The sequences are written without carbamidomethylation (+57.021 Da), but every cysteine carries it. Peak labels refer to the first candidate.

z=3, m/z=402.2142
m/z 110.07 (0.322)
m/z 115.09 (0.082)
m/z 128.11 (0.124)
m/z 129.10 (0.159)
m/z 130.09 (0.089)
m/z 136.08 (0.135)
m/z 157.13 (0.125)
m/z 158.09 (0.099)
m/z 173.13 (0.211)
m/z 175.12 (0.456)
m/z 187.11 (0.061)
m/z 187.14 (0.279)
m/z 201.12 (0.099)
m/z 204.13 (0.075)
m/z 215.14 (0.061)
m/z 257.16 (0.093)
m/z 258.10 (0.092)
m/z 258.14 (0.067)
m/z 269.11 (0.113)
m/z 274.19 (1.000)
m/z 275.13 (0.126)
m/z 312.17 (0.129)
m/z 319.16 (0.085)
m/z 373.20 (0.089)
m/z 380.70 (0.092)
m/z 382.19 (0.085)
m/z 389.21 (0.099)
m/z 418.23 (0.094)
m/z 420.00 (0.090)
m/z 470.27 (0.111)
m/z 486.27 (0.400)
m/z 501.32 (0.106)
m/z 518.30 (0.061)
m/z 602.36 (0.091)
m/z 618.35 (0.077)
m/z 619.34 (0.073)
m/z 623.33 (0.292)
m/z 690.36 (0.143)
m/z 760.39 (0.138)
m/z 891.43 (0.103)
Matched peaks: 274.19 [y2], 175.12 [y1], 486.27 [y4], 110.07 [imm(H)], 623.33 [y5], 187.14 [int(TI-CO)], 173.13 [a2], 760.39 [y6], 312.17 [y5^2], 275.13 [int(HH)], 269.11 [int(MH)], 891.43 [y7], 158.09 [y1-NH3], 389.21 [y3], 201.12 [b2], 257.16 [y2-NH3], 380.70 [y6^2], 382.19 [int(IMH)], 215.14 [int(TI)]
Proposed sequence: VTIMHHPDVR
Probability: 99%
Precursor mass error: +2.1 ppm
Intensity explained: 67%
Bonds covered: 8 of 9
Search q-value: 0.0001
Taxon: Mycobacterium tuberculosis
Observed mass: 1203.621 Da

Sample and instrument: The sample under study is from Mycobacterium tuberculosis H37Rv. Cultures induced with anhydrotetracycline 36 h, labelled with azidohomoalanine 12 h; newly synthesized proteins captured on alkyne click-chemistry resin, on-column trypsin digestion; label-free LC-MS/MS on Orbitrap Eclipse. The protease used was trypsin. The data come from Orbitrap Eclipse.